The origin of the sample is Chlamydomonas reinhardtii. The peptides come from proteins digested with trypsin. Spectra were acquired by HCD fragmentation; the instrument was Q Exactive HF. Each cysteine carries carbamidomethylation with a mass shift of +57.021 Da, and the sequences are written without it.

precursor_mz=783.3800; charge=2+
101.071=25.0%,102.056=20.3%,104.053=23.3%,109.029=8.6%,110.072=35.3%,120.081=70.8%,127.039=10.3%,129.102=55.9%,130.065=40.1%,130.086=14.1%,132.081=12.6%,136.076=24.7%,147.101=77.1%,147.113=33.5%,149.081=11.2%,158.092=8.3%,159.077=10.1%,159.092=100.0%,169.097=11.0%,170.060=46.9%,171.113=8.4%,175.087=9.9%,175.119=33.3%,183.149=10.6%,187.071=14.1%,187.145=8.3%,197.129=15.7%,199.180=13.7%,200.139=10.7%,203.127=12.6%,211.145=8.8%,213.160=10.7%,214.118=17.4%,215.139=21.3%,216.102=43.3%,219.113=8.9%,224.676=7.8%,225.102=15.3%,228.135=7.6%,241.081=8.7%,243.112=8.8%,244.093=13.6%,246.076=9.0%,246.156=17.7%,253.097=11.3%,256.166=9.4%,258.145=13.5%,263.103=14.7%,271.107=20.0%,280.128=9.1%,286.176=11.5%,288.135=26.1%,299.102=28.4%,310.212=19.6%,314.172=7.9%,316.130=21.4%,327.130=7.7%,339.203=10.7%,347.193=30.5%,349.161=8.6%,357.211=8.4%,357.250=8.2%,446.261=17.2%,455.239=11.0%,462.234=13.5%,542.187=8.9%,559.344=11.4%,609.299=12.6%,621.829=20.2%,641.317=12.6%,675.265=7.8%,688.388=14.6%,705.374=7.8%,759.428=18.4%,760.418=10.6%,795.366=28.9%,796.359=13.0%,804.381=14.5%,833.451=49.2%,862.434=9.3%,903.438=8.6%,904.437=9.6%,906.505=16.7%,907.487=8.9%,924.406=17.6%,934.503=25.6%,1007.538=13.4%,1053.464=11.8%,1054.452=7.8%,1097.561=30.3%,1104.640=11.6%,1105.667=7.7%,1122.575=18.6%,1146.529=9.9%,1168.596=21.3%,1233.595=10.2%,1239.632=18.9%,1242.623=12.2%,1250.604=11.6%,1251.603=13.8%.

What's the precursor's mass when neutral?
Result 1564.745 Da; calc: (m/z − 1.00728) × 2.

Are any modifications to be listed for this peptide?
Negative.

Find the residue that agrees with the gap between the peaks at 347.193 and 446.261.
The gap equals 99.068 and corresponds to valine (V), which has a residue mass of 99.068.

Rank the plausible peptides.
WEQDTFAELVAEK
Match confidence: confident, 99%

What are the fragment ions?
101.071 -> imm. Q, 102.056 -> imm. E, 120.081 -> imm. F, 129.102 -> y1-H2O, 130.086 -> y1-NH3, 147.113 -> y1, 159.092 -> imm. W, 258.145 -> y2-H2O, 288.135 -> a2, 314.172 -> internal-AEL, 316.130 -> b2, 347.193 -> y3, 446.261 -> y4, 542.187 -> b4-NH3, 559.344 -> y5, 688.388 -> y6, 759.428 -> y7, 906.505 -> y8, 1007.538 -> y9, 1122.575 -> y10, 1233.595 -> y11-NH3

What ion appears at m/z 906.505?
The peak at m/z 906.505 comes from y8, that is, the last 8 residues (FAELVAEK), charge 1+.

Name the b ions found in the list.
b2.